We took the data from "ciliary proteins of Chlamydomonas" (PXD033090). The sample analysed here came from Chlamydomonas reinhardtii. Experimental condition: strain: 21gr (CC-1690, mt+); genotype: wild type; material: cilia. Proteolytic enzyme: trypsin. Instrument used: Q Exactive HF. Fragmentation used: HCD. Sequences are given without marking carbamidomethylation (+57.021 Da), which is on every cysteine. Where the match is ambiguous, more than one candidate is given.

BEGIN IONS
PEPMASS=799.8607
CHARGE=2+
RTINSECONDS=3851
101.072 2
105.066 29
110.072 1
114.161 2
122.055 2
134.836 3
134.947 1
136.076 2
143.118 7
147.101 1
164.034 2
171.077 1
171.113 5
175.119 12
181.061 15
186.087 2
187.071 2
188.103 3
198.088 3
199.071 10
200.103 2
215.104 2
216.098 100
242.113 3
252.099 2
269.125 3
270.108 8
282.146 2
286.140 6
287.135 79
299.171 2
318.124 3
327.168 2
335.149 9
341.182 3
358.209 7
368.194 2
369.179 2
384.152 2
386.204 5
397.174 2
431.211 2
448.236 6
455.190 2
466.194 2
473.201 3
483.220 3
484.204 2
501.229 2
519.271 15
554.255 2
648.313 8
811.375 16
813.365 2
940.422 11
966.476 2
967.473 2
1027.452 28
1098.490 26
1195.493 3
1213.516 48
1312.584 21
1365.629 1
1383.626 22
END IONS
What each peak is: imm. Q = 101.07, imm. Y = 136.08, int(AV-CO) = 143.12, int(AV) = 171.11, y1+ = 175.12, int(DA) = 187.07, a2+ = 188.10, b2-H2O+ = 198.09, b2-NH3+ = 199.07, int(QA) = 200.10, int(VD) = 215.10, b2+ = 216.10, b3-H2O+ = 269.13, b3-NH3+ = 270.11, int(AVD) = 286.14, b3+ = 287.14, int(QAV) = 299.17, y2-NH3+ = 318.12, y2+ = 335.15, a4+ = 358.21, b4-H2O+ = 368.19, b4-NH3+ = 369.18, b4+ = 386.20, y3-NH3+ = 431.21, y3+ = 448.24, b5-H2O+ = 483.22, b5-NH3+ = 484.20, b5+ = 501.23, y4+ = 519.27, b6-H2O+ = 554.26, y5+ = 648.31, y6+ = 811.38, y7+ = 940.42, y8+ = 1027.45, y9+ = 1098.49, y10+ = 1213.52, y11+ = 1312.58, y12+ = 1383.63
Peptide matches:
1) SQAVDASEYEALCR (confidence 99%)
PTMs: only the fixed ones | Mass error: +1.6 ppm | Intensity explained: 84% | Bond coverage: 12 of 13 | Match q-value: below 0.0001